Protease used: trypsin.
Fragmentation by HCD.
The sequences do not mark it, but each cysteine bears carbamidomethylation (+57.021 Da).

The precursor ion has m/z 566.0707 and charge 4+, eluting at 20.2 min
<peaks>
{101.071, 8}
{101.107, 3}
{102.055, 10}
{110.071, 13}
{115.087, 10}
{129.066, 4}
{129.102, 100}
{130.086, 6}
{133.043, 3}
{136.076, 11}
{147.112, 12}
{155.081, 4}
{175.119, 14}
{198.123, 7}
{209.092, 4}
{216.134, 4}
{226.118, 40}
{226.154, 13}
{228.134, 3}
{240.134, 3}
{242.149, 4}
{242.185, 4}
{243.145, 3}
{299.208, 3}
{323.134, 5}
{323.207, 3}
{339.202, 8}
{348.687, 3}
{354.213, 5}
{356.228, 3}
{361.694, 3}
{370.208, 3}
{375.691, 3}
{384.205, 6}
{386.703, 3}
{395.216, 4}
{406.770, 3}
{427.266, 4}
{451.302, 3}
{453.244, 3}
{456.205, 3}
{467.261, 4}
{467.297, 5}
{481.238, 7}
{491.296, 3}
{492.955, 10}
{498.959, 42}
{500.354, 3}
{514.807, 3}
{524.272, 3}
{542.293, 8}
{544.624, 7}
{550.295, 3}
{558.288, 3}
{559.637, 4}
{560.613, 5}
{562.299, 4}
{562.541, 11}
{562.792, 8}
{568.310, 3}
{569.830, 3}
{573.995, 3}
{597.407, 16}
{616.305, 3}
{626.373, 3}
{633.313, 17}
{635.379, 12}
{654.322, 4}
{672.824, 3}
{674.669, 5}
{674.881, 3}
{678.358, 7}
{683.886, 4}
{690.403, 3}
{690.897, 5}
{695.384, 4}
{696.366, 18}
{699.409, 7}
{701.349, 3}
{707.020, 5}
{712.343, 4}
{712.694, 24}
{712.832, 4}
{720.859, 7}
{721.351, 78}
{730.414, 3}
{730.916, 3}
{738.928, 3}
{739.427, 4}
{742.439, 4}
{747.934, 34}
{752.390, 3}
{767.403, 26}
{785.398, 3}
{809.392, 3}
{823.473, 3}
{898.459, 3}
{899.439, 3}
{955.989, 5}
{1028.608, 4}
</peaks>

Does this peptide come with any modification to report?
Nope.

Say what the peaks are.
101.071 Q immonium | 101.107 K immonium | 102.055 E immonium | 129.102 y1-H2O | 130.086 y1-NH3 | 147.112 y1 | 226.118 internal-PGA | 242.185 b2 | 299.208 b3 | 323.207 internal-KPP | 339.202 internal-PQL | 348.687 b7(2+) | 370.208 internal-QLQ | 375.691 b8-NH3(2+) | 384.205 b8(2+) | 406.770 y7(2+) | 427.266 b4 | 451.302 internal-KPPK | 467.261 internal-PQLQ | 498.959 y13(3+) | 500.354 y4 | 514.807 y9(2+) | 542.293 b5 | 569.830 y10-H2O(2+) | 573.995 y16(3+) | 597.407 y5 | 626.373 y11-H2O(2+) | 635.379 y11(2+) | 678.358 b7-H2O | 690.403 y12-H2O(2+) | 690.897 y12-NH3(2+) | 696.366 b7 | 699.409 y12(2+) | 738.928 y13-H2O(2+) | 739.427 y13-NH3(2+) | 747.934 y13(2+) | 767.403 b8 | 1028.608 y9

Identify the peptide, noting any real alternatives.
1. LKGQDPGAPQLQSESKPPKKK (confident, 99%)

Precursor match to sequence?
Taking 566.0708 as the calculated m/z, the error equals -0.1 ppm.